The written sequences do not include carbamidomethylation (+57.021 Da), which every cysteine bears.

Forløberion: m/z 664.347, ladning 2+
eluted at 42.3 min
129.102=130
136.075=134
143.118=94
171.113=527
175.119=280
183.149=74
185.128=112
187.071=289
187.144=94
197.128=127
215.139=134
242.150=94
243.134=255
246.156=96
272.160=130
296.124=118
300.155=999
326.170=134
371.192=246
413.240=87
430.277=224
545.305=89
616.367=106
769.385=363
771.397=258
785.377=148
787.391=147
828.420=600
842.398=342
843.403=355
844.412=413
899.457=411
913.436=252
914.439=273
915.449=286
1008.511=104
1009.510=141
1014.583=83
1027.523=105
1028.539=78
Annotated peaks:
  175.119 y1 +R
  246.156 y2 +A
  430.277 y4 +AL
  545.305 y5 +D
  787.391 y7 +P(ox)E
  844.412 y8 +G
  915.449 y9 +A
  1028.539 y10 +L
  171.113 b2 +LG
  300.155 b3 +E
  413.240 b4 +L
  769.385 y7-H2O
  143.118 a2
  272.160 a3
  185.128 internal LA
  187.071 internal GE
  215.139 internal EL-CO
  242.150 internal LAG
  243.134 internal EL
  371.192 internal GELA
Peptide call: LGELAGP(ox)EDALAR
Reliability: 0.70
Observed mass: 1326.679 Da

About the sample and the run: The sample under study is from Homo sapiens. Sample details: material: lens fiber cells; extract: urea-insoluble fraction; lens region: cortex. Enzymatic digestion was performed using trypsin. These are HCD spectra acquired on Q Exactive.